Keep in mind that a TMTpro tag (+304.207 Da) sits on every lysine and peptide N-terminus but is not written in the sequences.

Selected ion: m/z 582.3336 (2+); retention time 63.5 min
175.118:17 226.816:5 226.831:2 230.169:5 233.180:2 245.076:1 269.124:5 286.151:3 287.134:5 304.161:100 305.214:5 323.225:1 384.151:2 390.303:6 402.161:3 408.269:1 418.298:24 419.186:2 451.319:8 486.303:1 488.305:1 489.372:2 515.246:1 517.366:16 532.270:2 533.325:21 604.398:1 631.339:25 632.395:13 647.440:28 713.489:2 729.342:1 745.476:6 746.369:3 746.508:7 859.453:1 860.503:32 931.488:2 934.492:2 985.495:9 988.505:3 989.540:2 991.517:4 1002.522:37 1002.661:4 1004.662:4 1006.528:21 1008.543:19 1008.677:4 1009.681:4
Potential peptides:
1. LDVLDER (99%)
PTMs: only the fixed ones
Monoisotopic mass: 1162.6518 Da
Precursor error: +0.7 ppm
Matched intensity: 58%
Bonds covered: 6 of 6
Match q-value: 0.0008
Labelled peaks:
y1 175.118
y2 304.161
y3 419.186
y4 532.270
y5 631.339
y6 746.369
b1 418.298
b2 533.325
b3 632.395
b4 745.476
b5 860.503
b6 989.540
y2-H2O 286.151
y2-NH3 287.134
y3-NH3 402.161
y4-NH3 515.246
y6-NH3 729.342
a1 390.303
a3 604.398
int DE 245.076
tag ion 305.214

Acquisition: The protease here was trypsin. Which instrument? Orbitrap Fusion Lumos.